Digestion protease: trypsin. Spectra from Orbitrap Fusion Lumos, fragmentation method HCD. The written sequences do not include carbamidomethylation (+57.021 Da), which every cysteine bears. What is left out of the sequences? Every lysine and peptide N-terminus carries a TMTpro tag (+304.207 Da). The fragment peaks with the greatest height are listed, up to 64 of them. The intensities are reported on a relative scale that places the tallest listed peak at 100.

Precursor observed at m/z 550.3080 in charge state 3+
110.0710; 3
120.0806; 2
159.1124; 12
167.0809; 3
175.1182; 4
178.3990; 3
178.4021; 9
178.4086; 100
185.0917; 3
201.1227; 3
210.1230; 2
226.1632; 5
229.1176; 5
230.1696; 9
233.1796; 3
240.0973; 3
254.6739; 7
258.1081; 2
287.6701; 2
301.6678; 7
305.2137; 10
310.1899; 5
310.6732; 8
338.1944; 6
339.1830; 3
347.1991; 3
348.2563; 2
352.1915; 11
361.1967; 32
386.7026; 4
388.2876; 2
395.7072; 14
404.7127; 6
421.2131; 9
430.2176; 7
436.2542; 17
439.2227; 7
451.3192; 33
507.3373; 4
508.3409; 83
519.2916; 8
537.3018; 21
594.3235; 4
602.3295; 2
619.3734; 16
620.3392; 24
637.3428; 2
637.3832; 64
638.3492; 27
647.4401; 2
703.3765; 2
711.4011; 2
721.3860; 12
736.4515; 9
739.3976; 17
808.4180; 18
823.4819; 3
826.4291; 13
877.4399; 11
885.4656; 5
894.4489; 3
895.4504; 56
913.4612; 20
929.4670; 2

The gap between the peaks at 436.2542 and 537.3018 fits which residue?
The spacing comes out at 101.0476. That corresponds to threonine (T), residue mass 101.0477.

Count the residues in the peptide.
Its length is 10 residues.

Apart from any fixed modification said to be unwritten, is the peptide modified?
No reportable modification.

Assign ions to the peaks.
451.3192 y1 +K; 226.1632 y1(2+); 508.3409 y2 +G; 254.6739 y2(2+); 637.3832 y3 +E; 736.4515 y4 +V; 823.4819 y5 +S; 436.2542 b1 +M; 537.3018 b2 +T; 638.3492 b3 +T; 739.3976 b4 +T; 826.4291 b5 +S; 913.4612 b6 +S; 619.3734 y3-H2O; 310.1899 y3-H2O(2+); 519.2916 b2-H2O; 620.3392 b3-H2O; 721.3860 b4-H2O; 808.4180 b5-H2O; 895.4504 b6-H2O; 711.4011 a4; 885.4656 a6; 201.1227 int(VE-CO); 229.1176 int(VE); 305.2137 cleaved tag

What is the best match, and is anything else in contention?
MTTTSSVEGK
P(correct): 0.99
Lower-ranked matches: none found

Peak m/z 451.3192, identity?
m/z 451.3192 = y1; the last residue (K), charge 1+.

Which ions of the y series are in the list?
y1, y2, y3, y4 and y5.

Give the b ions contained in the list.
b1, b2, b3, b4, b5 and b6.

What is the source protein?
Dihydrofolate reductase (DHFR, P00374), residues 38 to 47; it is shared, with other genes numbering 1.